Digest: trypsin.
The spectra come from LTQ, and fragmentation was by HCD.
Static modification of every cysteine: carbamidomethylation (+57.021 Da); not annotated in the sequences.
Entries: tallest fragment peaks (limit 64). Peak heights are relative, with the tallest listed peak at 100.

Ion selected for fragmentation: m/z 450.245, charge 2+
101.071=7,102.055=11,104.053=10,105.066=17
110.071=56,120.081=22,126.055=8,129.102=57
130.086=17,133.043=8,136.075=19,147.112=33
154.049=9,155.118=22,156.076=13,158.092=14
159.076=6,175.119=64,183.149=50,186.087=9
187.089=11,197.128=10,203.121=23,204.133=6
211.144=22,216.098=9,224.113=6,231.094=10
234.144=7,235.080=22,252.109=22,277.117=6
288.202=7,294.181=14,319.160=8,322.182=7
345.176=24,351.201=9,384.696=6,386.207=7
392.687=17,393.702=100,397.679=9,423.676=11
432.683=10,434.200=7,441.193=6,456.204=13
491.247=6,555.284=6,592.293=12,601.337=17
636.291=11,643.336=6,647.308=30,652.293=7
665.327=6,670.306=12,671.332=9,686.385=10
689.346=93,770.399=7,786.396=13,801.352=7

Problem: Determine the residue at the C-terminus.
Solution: Residue: lysine (K).

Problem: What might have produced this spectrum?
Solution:
  LPPTEQSK: very high, 99%

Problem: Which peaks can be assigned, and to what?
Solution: 147.112 = y1, 234.144 = y2, 491.247 = y4, 592.293 = y5, 689.346 = y6, 345.176 = y6²⁺, 786.396 = y7, 393.702 = y7²⁺, 211.144 = b2, 129.102 = y1-H2O, 130.086 = y1-NH3, 671.332 = y6-H2O, 384.696 = y7-H2O²⁺, 183.149 = a2, 101.071 = immonium Q, 102.055 = immonium E